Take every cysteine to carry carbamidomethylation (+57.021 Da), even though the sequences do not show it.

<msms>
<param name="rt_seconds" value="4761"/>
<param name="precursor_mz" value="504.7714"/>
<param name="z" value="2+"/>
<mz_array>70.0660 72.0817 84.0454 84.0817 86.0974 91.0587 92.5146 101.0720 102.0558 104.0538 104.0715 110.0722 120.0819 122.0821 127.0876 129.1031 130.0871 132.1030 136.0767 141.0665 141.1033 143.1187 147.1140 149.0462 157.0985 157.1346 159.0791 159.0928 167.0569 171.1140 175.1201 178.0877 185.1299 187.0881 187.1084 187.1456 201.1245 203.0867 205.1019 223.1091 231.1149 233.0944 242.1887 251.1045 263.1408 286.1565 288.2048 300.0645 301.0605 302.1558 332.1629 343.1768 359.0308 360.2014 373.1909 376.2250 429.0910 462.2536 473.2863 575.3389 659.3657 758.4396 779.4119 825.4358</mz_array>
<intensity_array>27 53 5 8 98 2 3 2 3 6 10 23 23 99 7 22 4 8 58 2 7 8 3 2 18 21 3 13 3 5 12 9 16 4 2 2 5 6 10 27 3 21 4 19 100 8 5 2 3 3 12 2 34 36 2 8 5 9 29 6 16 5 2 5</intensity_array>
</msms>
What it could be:
1. YSVWIGGAR (99%)
Mods: none
Monoisotopic mass: 1007.5189 Da
Precursor error: +9.3 ppm
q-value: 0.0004
Organism: Ixodes scapularis
Residues whose order the peaks leave open: Y1-S2, G6-A8
Matched peaks: 86.0974 L/I immonium; 136.0767 Y immonium; 72.0817 V immonium; 360.2014 y4+; 473.2863 y5+; 223.1091 a2+; 233.0944 b2-H2O+; 251.1045 b2+; 659.3657 y6+; 159.0928 W immonium; 175.1201 y1+; 332.1629 b3-H2O+; 286.1565 y3-NH3+; 143.1187 int IG-CO; 758.4396 y7+; 171.1140 int IG; 187.1084 int SV; 373.1909 int SVW; 343.1768 y4-NH3+

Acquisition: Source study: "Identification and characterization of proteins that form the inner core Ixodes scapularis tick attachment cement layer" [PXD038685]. The study's record names Ixodes scapularis and Oryctolagus cuniculus. The study identifies proteins forming the inner core layer of Ixodes scapularis attachment cement, aiming to find targets whose disruption would prevent tick feeding. Cement was isolated by laser-capture microdissection from cryosections of rabbit skin biopsies at sites where adult female ticks had been attached for 6 h or 24 h, and proteins were identified by LC-MS/MS, with unfed tick mouthparts used for comparison. The sample: extract: urea protein extract, trypsin digest. The sample was digested using trypsin. Spectra from Q Exactive HF.